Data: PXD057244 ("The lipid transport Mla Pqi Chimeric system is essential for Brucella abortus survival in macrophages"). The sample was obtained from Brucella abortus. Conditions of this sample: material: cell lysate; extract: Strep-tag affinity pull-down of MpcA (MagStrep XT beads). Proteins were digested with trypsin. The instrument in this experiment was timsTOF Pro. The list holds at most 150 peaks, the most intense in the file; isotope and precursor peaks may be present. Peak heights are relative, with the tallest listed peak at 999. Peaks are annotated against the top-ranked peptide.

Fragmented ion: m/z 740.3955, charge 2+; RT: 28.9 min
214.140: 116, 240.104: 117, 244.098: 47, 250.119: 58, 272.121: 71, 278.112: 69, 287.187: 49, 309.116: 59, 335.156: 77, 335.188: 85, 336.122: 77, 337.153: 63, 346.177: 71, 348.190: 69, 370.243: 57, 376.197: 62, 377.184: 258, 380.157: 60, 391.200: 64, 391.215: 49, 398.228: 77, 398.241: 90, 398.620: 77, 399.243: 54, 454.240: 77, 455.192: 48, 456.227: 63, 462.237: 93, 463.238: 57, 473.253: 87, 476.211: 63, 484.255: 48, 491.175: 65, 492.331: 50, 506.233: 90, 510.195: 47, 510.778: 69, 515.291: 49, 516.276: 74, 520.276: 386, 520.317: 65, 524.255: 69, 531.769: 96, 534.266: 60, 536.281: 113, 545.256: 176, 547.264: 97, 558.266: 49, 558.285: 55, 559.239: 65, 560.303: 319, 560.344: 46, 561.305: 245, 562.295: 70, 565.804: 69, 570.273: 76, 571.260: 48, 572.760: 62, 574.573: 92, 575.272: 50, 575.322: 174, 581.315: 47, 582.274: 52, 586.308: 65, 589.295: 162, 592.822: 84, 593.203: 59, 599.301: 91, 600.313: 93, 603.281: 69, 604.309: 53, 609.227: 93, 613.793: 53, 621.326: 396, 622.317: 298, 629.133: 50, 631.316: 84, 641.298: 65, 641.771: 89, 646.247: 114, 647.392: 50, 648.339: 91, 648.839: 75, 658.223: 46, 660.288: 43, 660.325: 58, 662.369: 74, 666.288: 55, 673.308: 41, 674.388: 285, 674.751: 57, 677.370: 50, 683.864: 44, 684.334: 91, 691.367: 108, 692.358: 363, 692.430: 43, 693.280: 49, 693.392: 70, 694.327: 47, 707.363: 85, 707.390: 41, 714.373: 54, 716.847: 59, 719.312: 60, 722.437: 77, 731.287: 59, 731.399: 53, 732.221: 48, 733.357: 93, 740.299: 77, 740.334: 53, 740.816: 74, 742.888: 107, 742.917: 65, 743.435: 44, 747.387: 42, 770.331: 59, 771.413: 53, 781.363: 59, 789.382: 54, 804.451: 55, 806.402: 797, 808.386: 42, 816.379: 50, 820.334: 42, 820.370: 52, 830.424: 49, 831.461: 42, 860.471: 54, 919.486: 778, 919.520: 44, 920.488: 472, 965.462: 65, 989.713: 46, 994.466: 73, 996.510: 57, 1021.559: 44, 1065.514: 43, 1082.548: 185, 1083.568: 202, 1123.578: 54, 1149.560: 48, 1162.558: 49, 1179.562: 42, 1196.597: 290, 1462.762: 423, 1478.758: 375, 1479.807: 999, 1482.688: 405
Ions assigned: 520.276: y5+; 621.326: y6+; 692.358: y7+; 806.402: y8+; 919.486: y9+; 1082.548: y10+; 1196.597: y11+; 648.339: y12++; 398.241: b4+; 674.388: b6+; 789.382: y8-NH3+; 1065.514: y10-NH3+; 1179.562: y11-NH3+; 370.243: a4+; 377.184: internal VNY; 391.200: internal NYL; 462.237: internal YLNA; 463.238: internal YLNA isotope; 648.839: y12++ isotope; 920.488: y9+ isotope
Assignment: LAVNYLNATGQSTK (0.99)
Modifications: none; Monoisotopic mass: 1478.7729 Da; Precursor error: +2.4 ppm; From protein: Peptidase M48 domain-containing protein (BruAb1_0921, Q57DJ9); Protein positions: 198-211